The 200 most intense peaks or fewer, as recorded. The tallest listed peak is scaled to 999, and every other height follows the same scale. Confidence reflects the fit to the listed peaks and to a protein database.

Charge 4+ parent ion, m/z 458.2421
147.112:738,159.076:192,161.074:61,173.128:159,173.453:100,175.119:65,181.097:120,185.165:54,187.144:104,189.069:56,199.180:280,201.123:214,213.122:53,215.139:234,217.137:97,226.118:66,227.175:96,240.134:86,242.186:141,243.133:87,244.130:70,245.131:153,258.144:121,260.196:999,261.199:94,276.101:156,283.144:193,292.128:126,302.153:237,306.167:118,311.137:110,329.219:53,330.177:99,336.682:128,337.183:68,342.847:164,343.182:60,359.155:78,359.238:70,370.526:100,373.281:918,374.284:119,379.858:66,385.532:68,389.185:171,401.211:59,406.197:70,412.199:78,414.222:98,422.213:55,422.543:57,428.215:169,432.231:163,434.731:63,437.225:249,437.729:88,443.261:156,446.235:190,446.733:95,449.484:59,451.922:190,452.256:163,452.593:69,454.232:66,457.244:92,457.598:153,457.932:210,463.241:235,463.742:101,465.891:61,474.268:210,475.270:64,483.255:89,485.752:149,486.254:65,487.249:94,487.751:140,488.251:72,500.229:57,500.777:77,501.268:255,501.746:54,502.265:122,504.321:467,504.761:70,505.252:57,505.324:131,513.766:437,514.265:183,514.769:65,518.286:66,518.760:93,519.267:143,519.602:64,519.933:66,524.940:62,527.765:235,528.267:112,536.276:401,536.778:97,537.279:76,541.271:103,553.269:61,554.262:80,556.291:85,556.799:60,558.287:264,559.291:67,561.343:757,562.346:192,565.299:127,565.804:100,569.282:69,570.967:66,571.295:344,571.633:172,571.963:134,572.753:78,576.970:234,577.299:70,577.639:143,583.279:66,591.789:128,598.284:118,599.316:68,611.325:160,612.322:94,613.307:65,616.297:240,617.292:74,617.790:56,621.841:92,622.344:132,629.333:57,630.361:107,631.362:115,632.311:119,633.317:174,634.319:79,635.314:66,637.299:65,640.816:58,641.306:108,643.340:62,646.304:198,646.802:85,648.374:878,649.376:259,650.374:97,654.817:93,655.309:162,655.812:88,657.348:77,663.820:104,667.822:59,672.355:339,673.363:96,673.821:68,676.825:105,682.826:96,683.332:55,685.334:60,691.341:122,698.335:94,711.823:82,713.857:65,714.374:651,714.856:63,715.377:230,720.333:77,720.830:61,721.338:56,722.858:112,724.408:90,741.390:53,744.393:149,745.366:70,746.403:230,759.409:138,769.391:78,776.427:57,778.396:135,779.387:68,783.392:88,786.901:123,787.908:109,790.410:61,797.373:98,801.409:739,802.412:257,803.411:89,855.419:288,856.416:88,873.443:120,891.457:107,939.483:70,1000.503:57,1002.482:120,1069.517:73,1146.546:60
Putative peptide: TGVKDDKFYQSGMLLK
How sure: 99%
Modifications: none
Formula: C82H132N20O25S
Calculated monoisotopic mass: 1828.9393 Da
Share of listed intensity explained: 44%
Bond coverage: 15 of 15
Source protein: Glucan-binding YG repeat protein (ABID13_002364, A0ABV2FXG7)
Position in protein: 450-465
Species: Enterocloster citroniae
Neutral mass: 1828.939 Da
Order not fixed by the main ion series: none
Annotated peaks:
  147.112 y1
  260.196 y2
  373.281 y3
  187.144 y3++
  504.321 y4
  561.343 y5
  648.374 y6
  776.427 y7
  722.858 y12++
  786.901 y13++
  524.940 y13+++
  576.970 y15+++
  159.076 b2
  258.144 b3
  501.268 b5
  616.297 b6
  744.393 b7
  891.457 b8
  446.235 b8++
  527.765 b9++
  591.789 b10++
  635.314 b11++
  663.820 b12++
  242.186 y2-H2O
  630.361 y6-H2O
  759.409 y7-NH3
  599.316 y10-NH3++
  713.857 y12-H2O++
  778.396 y13-NH3++
  240.134 b3-H2O
  483.255 b5-H2O
  598.284 b6-H2O
  873.443 b8-H2O
  437.225 b8-H2O++
  518.760 b9-H2O++
  583.279 b10-NH3++
  654.817 b12-H2O++
  655.309 b12-NH3++
  720.333 b13-H2O++
  161.074 internal GM-CO
  189.069 internal GM
  199.180 internal LL-CO
  217.137 internal ML-CO
  227.175 internal LL
  244.130 internal KD
  245.131 internal ML
  276.101 internal SGM
  283.144 internal FY-CO
  292.128 internal YQ
  302.153 internal GML
  311.137 internal FY
  359.155 internal KDD
  389.185 internal SGML
  487.249 internal KDDK
  554.262 internal DKFY
  261.199 y2 13C
  374.284 y3 13C
  437.729 b8-H2O++ 13C
  446.733 b8++ 13C
  505.324 y4 13C
  528.267 b9++ 13C
  562.346 y5 13C
  649.376 y6 13C
  650.374 y6 13C2
  655.812 b12-NH3++ 13C
  720.830 b13-H2O++ 13C
  721.338 b13-H2O++ 13C2

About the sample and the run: Protein cleavage by trypsin. Which instrument? Orbitrap Fusion.